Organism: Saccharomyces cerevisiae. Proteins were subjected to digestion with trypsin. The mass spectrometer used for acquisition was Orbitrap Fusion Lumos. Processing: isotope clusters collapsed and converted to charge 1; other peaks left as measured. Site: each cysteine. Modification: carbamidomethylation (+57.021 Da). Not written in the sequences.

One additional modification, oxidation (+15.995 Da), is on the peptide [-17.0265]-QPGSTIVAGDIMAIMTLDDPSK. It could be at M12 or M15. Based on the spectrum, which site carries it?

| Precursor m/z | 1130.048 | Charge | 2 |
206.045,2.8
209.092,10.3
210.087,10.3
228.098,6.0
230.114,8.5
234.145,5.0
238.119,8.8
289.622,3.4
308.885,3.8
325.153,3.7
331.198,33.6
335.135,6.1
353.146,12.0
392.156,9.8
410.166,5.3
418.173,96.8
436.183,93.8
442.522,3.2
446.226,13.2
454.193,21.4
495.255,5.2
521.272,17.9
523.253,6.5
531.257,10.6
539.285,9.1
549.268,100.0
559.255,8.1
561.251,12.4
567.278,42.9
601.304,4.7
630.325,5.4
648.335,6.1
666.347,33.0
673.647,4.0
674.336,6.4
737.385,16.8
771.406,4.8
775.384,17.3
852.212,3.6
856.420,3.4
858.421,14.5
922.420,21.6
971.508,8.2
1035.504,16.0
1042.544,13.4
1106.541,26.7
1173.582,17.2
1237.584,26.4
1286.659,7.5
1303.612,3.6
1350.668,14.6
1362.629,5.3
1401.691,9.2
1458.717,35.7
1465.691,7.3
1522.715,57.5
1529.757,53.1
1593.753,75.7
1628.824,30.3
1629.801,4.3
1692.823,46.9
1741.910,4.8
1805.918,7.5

The modification is assigned to M15: [-17.0265]-QPGSTIVAGDIMAIM[+15.9949]TLDDPSK. Evidence: y8 at 922.420, y9 at 1035.504 and y10 at 1106.541. Fits M15. Does not fit M12.

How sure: 0.99
Identified fragments: 209.092 b2; 234.145 y2; 238.119 a3; 325.153 a4; 331.198 y3; 335.135 b4-H2O; 353.146 b4; 436.183 b5-H2O; 446.226 y4; 454.193 b5; 539.285 a6; 549.268 b6-H2O; 561.251 y5; 567.278 b6; 648.335 b7-H2O; 666.347 b7; 674.336 y6; 737.385 b8; 775.384 y7; 858.421 y8-CH4SO; 922.420 y8; 971.508 y9-CH4SO; 1035.504 y9; 1042.544 y10-CH4SO; 1106.541 y10; 1173.582 y11-CH4SO; 1237.584 y11; 1286.659 y12-CH4SO; 1350.668 y12; 1401.691 y13-CH4SO; 1458.717 y14-CH4SO; 1465.691 y13; 1522.715 y14; 1529.757 y15-CH4SO; 1593.753 y15; 1628.824 y16-CH4SO; 1692.823 y16; 1741.910 y17-CH4SO; 1805.918 y17